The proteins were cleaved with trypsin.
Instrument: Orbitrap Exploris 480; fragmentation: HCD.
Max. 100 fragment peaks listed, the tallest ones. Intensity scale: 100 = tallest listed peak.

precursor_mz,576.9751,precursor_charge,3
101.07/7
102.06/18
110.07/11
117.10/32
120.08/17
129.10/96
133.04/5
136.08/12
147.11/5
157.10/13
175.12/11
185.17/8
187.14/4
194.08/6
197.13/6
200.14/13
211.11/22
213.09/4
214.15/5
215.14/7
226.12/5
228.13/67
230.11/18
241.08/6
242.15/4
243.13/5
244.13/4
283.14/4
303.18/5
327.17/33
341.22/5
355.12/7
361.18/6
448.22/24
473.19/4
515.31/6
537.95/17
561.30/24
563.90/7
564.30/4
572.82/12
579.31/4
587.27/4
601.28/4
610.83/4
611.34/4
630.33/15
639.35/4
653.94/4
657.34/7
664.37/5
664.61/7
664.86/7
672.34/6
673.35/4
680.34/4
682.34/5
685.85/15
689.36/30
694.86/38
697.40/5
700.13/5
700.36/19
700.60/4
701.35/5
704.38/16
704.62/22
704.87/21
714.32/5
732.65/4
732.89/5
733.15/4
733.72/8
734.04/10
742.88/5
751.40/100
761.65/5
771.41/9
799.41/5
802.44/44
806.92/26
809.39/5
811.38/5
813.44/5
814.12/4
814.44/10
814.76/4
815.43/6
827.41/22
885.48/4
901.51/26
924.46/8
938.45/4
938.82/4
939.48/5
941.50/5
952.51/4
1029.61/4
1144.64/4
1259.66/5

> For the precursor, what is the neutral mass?
Multiplying (m/z − 1.00728) by 3 gives a neutral mass of 1727.903 Da.

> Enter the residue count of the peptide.
The peptide is 15 residues long.

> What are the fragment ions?
175.12 (y1), 361.18 (y3), 448.22 (y4), 561.30 (y5), 689.36 (y6), 802.44 (y7), 901.51 (y8), 1029.61 (y9), 515.31 (y9^2), 1144.64 (y10), 572.82 (y10^2), 1259.66 (y11), 630.33 (y11^2), 694.86 (y12^2), 751.40 (y13^2), 815.43 (y14^2), 228.13 (b2), 341.22 (b3), 685.85 (y12-H2O^2), 742.88 (y13-NH3^2), 806.92 (y14-NH3^2), 211.11 (b2-NH3), 811.38 (b7-NH3), 704.38 (b13-H2O^2), 704.87 (b13-NH3^2), 200.14 (a2), 214.15 (int QI-CO), 215.14 (int IE-CO), 242.15 (int QI), 243.13 (int IE), 244.13 (int DK), 473.19 (int IEDD), 101.07 (immonium Q), 102.06 (immonium E)

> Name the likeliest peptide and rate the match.
* VQIEDDKVLQISGER (very high)

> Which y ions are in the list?
y1, y3, y4, y5, y6, y7, y8, y9, y10, y11, y12, y13 and y14.

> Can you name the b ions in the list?
b2 and b3.

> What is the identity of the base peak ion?
The peak at m/z 751.40 is y13^2: the last 13 residues (IEDDKVLQISGER), charge 2+.